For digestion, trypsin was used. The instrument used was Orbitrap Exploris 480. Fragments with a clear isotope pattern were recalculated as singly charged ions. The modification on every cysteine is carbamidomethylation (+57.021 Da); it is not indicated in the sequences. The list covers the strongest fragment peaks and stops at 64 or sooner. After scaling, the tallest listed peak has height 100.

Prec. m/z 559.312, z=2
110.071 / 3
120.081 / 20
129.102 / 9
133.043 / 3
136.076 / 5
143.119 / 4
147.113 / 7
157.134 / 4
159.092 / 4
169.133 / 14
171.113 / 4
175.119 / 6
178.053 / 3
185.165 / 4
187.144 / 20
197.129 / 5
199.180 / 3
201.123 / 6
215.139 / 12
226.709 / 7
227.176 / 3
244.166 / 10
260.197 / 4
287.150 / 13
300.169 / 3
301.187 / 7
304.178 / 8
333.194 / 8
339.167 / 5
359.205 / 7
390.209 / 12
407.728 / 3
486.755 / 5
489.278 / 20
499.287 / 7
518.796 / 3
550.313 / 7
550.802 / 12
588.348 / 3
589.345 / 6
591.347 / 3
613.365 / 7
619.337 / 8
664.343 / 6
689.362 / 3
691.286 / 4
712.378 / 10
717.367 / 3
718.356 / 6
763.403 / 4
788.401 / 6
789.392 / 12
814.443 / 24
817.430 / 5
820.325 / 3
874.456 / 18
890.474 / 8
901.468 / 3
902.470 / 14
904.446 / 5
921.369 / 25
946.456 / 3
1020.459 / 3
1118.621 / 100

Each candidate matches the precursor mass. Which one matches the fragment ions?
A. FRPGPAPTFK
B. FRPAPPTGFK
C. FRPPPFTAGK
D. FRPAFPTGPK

Final answer: D, FRPAFPTGPK. Matched fragment ions of the b and y series: 5 for A, 5 for B, 5 for C and 11 for D.

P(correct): 0.99
Labelled peaks: 814.44: y_8; 120.08: imm F; 874.46: b_8; 287.15: b_2-NH3; 550.80: precursor-NH3++; 244.17: y_2; 129.10: y_1-H2O; 619.34: b_5; 304.18: b_2; 359.21: y_7++; 147.11: y_1; 499.29: y_5; 550.31: precursor-H2O++; 301.19: y_3; 817.43: b_7; 407.73: y_8++